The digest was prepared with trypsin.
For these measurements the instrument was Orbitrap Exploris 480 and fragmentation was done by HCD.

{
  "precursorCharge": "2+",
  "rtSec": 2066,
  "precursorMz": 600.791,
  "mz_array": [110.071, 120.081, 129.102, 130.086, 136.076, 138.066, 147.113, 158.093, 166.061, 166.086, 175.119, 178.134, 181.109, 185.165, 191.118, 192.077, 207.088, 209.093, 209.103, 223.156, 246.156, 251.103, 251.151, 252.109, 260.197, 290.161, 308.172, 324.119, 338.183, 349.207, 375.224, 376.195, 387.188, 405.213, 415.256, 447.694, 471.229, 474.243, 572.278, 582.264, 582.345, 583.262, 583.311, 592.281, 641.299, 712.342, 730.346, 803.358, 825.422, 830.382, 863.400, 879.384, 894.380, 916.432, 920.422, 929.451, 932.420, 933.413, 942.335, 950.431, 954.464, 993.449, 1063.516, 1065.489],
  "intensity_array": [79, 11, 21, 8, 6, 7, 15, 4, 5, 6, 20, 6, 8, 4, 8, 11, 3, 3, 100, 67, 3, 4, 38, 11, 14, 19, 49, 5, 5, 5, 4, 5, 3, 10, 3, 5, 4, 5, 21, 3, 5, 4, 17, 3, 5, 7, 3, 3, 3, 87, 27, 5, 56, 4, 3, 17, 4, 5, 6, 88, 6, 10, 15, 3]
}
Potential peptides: {"VM[Oxidation]ELAHEEAR": 0.90}
Monoisotopic mass: 1199.5605 Da
Share of listed intensity explained: 14%
Bond coverage: 6 of 9
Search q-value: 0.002
Precursor neutral mass: 1199.567 Da
Assignments: 110.071 = Imm-H, 158.093 = y1-NH3, 175.119 = y1, 246.156 = y2, 471.229 = b4-H2O, 592.281 = p-NH3^2, 641.299 = y5, 712.342 = y6, 825.422 = y7, 954.464 = y8
Likely also present: HNASGNMDDLK (2+, m/z 601.26): 147.113 = y1, 252.109 = b2, 260.197 = y2, 375.224 = y3, 879.384 = y8, 942.335 = b9, 950.431 = y9